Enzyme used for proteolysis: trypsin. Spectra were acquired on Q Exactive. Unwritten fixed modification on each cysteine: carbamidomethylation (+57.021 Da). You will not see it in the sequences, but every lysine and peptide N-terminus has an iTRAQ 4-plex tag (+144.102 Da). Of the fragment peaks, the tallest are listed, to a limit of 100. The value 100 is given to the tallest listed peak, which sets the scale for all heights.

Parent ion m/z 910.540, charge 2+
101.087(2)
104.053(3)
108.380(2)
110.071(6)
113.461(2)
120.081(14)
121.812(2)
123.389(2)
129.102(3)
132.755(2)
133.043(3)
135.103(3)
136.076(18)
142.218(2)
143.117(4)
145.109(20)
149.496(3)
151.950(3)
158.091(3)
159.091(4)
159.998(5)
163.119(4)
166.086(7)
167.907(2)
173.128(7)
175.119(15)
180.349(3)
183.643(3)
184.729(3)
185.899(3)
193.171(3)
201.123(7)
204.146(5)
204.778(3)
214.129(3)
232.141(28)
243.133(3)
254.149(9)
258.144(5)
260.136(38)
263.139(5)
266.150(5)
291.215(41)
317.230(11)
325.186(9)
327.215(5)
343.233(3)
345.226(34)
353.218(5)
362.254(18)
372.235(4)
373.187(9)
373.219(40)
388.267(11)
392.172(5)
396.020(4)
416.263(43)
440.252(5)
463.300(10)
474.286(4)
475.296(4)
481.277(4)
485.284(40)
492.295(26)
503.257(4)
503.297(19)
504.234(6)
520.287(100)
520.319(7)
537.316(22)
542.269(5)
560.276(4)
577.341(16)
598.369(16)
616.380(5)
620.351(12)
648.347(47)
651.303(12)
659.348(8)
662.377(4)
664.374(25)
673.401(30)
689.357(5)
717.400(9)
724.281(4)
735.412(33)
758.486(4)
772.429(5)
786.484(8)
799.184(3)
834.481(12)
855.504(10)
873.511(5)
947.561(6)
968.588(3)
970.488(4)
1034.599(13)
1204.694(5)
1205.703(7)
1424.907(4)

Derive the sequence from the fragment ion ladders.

The neutral mass calculated from the precursor m/z 910.540 and charge 2+ is 1819.065 Da.

Series: y; read from: C-terminus; start: water plus a proton (19.018):
y1 291.215: +272.197 = K(+144.10)
y2 362.254: +71.039 = A
y3 463.300: +101.046 = T
y4 520.319: +57.019 = G
y5 577.341: +57.022 = G
y6 664.374: +87.033 = S
y7 735.412: +71.038 = A
y8 834.481: +99.069 = V
y9 947.561: +113.080 = L/I
y10 1034.599: +87.038 = S
y12 1204.694: +170.095 = a gap consistent with A + V, or G + L/I
Remaining mass between the last y ion and MH+: 615.38 = a gap, left open

Reading the b ions from the N-terminus, with a proton (1.007) as the start:
b1 232.141: +231.134 = S with the terminal +144.10
b2 345.226: +113.085 = L/I
b3 416.263: +71.037 = A
b4 503.297: +87.034 = S
b5 616.380: +113.083 = L/I
b6 673.401: +57.021 = G
b7 786.484: +113.083 = L/I
b8 873.511: +87.027 = S

Calculated mass 1819.066 Da; matched peptide SLASLGLSLVASGGTAK. The steps do not tell L from I, so the letters chosen there are not shown by the ladders.

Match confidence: 99%
Fragment matches: tag ion at 145.109 | internal SL-CO at 173.128 | internal SL at 201.123 | a1 at 204.146 | b1 at 232.141 | internal SLG at 258.144 | y1 at 291.215 | a2 at 317.230 | b2-H2O at 327.215 | b2 at 345.226 | y2 at 362.254 | a3 at 388.267 | b3 at 416.263 | y3 at 463.300 | y9 2+ at 474.286 | b4-H2O at 485.284 | b4 at 503.297 | y4 at 520.319 | y5 at 577.341 | b5-H2O at 598.369 | b5 at 616.380 | y6 at 664.374 | b6 at 673.401 | y7-H2O at 717.400 | y7 at 735.412 | a7 at 758.486 | b7 at 786.484 | y8 at 834.481 | b8-H2O at 855.504 | b8 at 873.511 | y9 at 947.561 | b9-H2O at 968.588 | y10 at 1034.599 | y12 at 1204.694 | y12 M+1 at 1205.703